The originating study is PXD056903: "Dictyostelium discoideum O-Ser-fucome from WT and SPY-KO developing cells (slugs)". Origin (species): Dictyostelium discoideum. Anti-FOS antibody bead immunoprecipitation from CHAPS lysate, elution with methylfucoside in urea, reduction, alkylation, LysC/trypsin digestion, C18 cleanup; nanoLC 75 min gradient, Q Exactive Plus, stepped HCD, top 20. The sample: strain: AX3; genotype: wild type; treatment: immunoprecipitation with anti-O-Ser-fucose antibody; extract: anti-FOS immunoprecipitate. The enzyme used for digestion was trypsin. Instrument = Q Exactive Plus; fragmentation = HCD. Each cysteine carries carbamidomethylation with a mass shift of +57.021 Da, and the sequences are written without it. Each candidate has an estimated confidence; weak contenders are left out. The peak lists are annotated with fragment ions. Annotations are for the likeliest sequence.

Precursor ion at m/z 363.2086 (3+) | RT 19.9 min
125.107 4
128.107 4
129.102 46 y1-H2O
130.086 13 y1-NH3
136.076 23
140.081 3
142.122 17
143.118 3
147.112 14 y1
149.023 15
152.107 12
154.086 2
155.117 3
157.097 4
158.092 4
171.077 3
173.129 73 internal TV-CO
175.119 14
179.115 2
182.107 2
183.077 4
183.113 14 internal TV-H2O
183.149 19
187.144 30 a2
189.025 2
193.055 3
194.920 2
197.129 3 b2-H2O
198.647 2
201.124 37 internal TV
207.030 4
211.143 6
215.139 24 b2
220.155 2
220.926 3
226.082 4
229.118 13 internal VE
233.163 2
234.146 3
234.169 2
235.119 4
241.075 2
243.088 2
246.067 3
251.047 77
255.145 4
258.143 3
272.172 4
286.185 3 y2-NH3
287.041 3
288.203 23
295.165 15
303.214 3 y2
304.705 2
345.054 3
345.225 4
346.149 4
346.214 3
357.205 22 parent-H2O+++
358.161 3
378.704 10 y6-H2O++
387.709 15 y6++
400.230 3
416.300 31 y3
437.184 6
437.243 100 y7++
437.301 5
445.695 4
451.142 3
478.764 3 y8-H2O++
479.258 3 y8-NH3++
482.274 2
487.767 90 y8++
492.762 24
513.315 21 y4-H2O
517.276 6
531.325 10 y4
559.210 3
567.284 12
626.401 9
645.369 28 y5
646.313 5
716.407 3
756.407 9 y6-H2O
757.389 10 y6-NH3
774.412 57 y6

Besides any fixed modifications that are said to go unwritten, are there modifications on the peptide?
No reportable modification.

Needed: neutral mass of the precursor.
1086.604 Da, where the mass equals 3 times (m/z − 1.00728).

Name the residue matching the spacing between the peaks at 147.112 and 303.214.
The spacing comes out at 156.102. That corresponds to arginine (R), residue mass 156.101.

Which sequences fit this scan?
LTVENDLRK
Match probability: 0.99

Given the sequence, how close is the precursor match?
The expected m/z is 363.2084, making the error +0.6 ppm.

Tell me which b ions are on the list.
b2.

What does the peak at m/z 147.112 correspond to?
m/z 147.112, ion y1, the last residue (K), charge 1+.